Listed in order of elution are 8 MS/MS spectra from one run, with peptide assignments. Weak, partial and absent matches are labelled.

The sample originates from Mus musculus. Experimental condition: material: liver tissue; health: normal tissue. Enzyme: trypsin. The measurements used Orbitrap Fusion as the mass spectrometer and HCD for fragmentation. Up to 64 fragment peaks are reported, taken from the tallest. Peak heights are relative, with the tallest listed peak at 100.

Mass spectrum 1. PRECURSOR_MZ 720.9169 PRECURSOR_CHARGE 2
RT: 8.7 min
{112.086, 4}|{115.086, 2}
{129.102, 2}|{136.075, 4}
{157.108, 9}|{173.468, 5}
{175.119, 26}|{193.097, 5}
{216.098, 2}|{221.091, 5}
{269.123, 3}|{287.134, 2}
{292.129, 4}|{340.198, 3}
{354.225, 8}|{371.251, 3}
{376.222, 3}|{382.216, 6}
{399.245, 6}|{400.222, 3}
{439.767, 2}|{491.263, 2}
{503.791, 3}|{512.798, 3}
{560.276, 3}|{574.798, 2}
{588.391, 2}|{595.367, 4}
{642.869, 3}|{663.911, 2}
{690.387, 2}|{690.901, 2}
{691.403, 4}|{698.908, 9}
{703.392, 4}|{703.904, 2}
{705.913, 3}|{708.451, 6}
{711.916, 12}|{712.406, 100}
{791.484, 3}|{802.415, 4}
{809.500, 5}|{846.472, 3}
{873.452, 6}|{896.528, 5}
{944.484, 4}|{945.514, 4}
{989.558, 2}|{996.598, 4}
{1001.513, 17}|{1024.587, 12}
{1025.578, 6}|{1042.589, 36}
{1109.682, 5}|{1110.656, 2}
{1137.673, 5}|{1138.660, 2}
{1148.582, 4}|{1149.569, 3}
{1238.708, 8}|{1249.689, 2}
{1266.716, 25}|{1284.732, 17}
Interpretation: RK[GG]PVLTSQLER
Probability correct: 99%
Chemical formula: C61H109N21O19 | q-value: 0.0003
Labelled peaks: y1 +R 175.12 | y7 846.47 | y9 +PV 1042.59 | y10 +K[GG] 1284.73 | y10^2 642.87 | b2 +RK[GG] 399.25 | b4 +PV 595.37 | b5 +L 708.45 | b6 +T 809.50 | b7 +S 896.53 | b8 +Q 1024.59 | b8^2 512.80 | b9 +L 1137.67 | b10 +E 1266.72 | y1-H2O 157.11 | y2-NH3 287.13 | y3-NH3 400.22 | b2-NH3 382.22 | b6-H2O 791.48 | b7-H2O^2 439.77 | b8-H2O^2 503.79 | b10-NH3 1249.69 | a2 371.25 | a8 996.60 | a9 1109.68 | precursor-H2O^2 711.92 | precursor-NH3^2 712.41 | SQ internal 216.10 | K[GG]P internal 340.20 | immonium R-NH3 112.09

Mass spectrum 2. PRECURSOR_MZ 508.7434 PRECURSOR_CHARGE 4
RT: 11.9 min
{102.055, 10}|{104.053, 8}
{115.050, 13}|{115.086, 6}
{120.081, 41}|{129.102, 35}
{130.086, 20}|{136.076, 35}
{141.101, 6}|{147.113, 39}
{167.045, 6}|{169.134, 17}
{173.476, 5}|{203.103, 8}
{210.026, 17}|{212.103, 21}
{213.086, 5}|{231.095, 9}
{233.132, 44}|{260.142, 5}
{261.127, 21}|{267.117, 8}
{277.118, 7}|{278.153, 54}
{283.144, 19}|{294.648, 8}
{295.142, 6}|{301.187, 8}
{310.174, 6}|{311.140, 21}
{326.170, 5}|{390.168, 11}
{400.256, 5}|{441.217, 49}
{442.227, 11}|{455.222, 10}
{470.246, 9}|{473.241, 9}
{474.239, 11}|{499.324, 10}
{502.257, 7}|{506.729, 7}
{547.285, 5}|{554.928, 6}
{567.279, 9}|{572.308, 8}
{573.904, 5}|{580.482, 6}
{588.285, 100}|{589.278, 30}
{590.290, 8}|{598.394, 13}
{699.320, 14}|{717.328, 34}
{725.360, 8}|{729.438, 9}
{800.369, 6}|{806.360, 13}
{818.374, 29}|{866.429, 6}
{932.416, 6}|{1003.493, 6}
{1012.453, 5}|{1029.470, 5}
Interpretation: M[Oxidation]LEEKK[GG]NPNTEFYMK
Probability correct: 55%
Competing matches: M[Oxidation]LEEK[GG]KNPNTEFYMK (45%)
These differ only in where the modification sits.
Labelled peaks, assuming the first: y1 +K 147.11 | y2 +M 278.15 | y3 +Y 441.22 | y4 +F 588.29 | y4^2 294.65 | y5 +E 717.33 | y6 +T 818.37 | y7 +N 932.42 | y8 +P 1029.47 | b2 +M[Oxidation]L 261.13 | b3 +E 390.17 | b7 1003.49 | y1-H2O 129.10 | y1-NH3 130.09 | y2-H2O 260.14 | y5-H2O 699.32 | y6-H2O 800.37 | y8-NH3 1012.45 | y8-NH3^2 506.73 | b3-CH4SO 326.17 | a2 233.13 | TE-CO internal 203.10 | NP internal 212.10 | TE-H2O internal 213.09 | TE internal 231.10 | EF internal 277.12 | FY-CO internal 283.14 | FY internal 311.14 | immonium E 102.06 | immonium M 104.05 | immonium F 120.08 | immonium Y 136.08
Likely co-fragmented peptide: GGGDMVVVGPK [z=2] - b2 115.05 | y3 301.19 | y4 400.26 | y5 499.32 | y6 598.39

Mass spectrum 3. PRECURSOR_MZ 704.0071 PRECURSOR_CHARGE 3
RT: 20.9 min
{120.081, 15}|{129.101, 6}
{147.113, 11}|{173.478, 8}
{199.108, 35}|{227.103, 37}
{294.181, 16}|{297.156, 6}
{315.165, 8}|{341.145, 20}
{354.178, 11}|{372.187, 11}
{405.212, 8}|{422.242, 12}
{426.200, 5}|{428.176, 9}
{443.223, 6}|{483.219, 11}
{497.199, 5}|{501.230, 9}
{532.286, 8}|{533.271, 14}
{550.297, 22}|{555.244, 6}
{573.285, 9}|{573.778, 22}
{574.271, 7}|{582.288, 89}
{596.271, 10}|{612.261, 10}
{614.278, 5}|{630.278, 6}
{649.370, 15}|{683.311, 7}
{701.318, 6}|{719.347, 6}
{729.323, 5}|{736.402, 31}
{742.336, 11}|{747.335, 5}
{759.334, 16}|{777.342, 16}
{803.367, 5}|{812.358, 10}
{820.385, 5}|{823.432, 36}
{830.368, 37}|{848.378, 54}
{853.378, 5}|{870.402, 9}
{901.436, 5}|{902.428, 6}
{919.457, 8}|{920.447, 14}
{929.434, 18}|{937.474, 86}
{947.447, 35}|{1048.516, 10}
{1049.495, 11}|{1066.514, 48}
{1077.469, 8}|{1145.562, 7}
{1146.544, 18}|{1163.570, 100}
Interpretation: EK[GG]EEFAVPENSSVQQFK
Probability correct: 99%
Chemical formula: C92H140N24O33 | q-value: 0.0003
Labelled peaks: y1 +K 147.11 | y2 +F 294.18 | y3 +Q 422.24 | y4 +Q 550.30 | y5 +V 649.37 | y6 +S 736.40 | y7 +S 823.43 | y8 +N 937.47 | y9 +E 1066.51 | y10 +P 1163.57 | y10^2 582.29 | b2 +EK[GG] 372.19 | b3 +E 501.23 | b4 +E 630.28 | b5 +F 777.34 | b6 +A 848.38 | b7 +V 947.45 | y1-H2O 129.10 | y3-NH3 405.21 | y4-H2O 532.29 | y4-NH3 533.27 | y8-H2O 919.46 | y8-NH3 920.45 | y9-NH3 1049.50 | y10-H2O 1145.56 | y10-NH3 1146.54 | y10-H2O^2 573.29 | y10-NH3^2 573.78 | b2-H2O 354.18 | b3-H2O 483.22 | b4-H2O 612.26 | b5-H2O 759.33 | b6-H2O 830.37 | b7-H2O 929.43 | a6 820.39 | PE-CO internal 199.11 | PE internal 227.10 | SVQ-H2O internal 297.16 | SVQ internal 315.17 | PEN internal 341.15 | PENS internal 428.18 | SVQQ internal 443.22 | PENSSV internal 614.28 | immonium F 120.08

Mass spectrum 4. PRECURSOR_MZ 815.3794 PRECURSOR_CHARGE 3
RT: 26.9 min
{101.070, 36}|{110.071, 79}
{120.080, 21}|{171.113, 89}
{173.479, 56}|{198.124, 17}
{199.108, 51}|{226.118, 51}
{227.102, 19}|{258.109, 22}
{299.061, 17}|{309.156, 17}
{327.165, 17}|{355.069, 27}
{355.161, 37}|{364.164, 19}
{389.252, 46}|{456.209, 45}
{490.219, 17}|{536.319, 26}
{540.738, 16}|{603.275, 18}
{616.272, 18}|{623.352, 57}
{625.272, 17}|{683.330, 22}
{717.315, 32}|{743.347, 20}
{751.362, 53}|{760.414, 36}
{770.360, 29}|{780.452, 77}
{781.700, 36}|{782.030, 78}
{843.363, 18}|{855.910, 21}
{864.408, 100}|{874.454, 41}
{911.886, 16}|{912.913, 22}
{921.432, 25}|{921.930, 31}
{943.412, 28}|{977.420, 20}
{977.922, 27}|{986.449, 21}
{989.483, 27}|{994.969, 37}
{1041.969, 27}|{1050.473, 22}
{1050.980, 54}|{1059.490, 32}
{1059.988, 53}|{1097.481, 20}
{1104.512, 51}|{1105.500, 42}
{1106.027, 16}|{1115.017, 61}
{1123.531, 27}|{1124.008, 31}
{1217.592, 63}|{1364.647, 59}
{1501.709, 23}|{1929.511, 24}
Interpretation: TPQEFNPEHFLDDNHSFK[GG]K
Probability correct: 95%
Chemical formula: C109H154N30O35 | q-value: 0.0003
Labelled peaks: y2 +K[GG]K 389.25 | y3 +F 536.32 | y4 +S 623.35 | y5 +H 760.41 | y6 +N 874.45 | y7 +D 989.48 | y8 +D 1104.51 | y9 +L 1217.59 | y10 +F 1364.65 | y11 +H 1501.71 | y11^2 751.36 | y13^2 +PE 864.41 | y14^2 +N 921.43 | y15^2 +F 994.97 | y16^2 +E 1059.49 | y17^2 +Q 1123.53 | y18^3 +P 781.70 | b2 +TP 199.11 | b3 +Q 327.17 | b4 +E 456.21 | b5 +F 603.28 | b6 +N 717.32 | b8 +PE 943.41 | b9^2 +H 540.74 | y13-NH3^2 855.91 | y14-NH3^2 912.91 | y15-NH3^2 986.45 | y16-H2O^2 1050.47 | y16-NH3^2 1050.98 | y17-NH3^2 1115.02 | b3-H2O 309.16 | a2 171.11 | PQ-CO internal 198.12 | PQ internal 226.12 | PE internal 227.10 | QE internal 258.11 | PQE internal 355.16 | PEH internal 364.16 | PQEFN internal 616.27 | immonium Q 101.07 | immonium H 110.07 | immonium F 120.08 | y18^3 M+1 782.03 | y14^2 M+1 921.93 | y16^2 M+1 1059.99

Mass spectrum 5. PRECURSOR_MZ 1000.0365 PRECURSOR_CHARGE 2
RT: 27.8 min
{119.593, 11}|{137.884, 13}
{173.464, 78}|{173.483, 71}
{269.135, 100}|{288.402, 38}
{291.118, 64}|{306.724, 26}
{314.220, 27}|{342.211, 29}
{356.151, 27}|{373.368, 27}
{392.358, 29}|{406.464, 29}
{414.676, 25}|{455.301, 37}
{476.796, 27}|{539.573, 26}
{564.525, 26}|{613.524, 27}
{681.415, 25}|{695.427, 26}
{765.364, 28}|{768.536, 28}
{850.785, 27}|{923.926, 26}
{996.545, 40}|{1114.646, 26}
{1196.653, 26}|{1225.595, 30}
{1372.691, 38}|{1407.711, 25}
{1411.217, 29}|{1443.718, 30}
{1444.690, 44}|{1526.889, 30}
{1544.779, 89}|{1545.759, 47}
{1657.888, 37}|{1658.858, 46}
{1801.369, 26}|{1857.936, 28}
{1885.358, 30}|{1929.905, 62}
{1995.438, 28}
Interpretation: K[GG]VITAFNDGLNHLDSLK
Probability correct: 90%
Chemical formula: C88H143N25O28 | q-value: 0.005
Labelled peaks: y9 996.55 | y11 +ND 1225.60 | y12 +F 1372.69 | y13 +A 1443.72 | y14 +T 1544.78 | b2 +K[GG]V 342.21 | b3 +I 455.30 | b12-NH3 1407.71 | a2 314.22

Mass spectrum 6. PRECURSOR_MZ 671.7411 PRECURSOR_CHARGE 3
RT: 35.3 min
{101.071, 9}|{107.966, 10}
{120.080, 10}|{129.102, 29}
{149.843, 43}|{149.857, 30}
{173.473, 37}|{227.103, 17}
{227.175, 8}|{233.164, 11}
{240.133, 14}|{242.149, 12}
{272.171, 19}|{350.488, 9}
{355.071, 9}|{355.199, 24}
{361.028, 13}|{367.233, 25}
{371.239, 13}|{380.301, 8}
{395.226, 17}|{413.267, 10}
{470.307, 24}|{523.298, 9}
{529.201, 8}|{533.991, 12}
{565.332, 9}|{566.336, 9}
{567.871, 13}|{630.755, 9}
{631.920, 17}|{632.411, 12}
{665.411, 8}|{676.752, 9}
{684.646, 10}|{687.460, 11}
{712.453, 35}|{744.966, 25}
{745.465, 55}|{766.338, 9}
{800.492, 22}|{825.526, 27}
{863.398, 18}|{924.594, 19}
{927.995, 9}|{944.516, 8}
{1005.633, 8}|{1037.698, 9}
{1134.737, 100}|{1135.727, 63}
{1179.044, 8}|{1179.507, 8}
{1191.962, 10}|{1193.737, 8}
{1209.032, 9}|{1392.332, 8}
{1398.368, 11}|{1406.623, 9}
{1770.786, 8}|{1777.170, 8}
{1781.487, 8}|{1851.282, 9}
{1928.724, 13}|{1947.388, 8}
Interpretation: unassigned

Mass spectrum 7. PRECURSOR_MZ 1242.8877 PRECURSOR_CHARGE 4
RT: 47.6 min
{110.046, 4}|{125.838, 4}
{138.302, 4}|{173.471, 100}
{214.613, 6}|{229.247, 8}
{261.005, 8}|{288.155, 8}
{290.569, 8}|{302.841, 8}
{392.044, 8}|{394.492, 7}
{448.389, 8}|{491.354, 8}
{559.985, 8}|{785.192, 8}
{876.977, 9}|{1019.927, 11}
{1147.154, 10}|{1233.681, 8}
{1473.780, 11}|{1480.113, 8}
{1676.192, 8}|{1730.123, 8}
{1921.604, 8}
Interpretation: none found

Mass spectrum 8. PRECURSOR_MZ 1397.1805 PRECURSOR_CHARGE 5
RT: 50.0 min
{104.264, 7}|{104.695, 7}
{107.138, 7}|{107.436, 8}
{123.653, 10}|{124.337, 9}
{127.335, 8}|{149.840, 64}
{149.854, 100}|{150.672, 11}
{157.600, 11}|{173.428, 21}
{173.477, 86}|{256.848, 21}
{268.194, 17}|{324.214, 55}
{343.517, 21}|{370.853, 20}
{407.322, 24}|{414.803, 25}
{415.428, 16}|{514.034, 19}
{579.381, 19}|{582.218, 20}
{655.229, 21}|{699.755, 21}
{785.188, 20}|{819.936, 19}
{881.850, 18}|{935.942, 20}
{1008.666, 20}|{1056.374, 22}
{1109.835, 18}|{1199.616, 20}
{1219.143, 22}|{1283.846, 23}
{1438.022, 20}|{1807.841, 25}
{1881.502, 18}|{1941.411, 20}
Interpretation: no confident match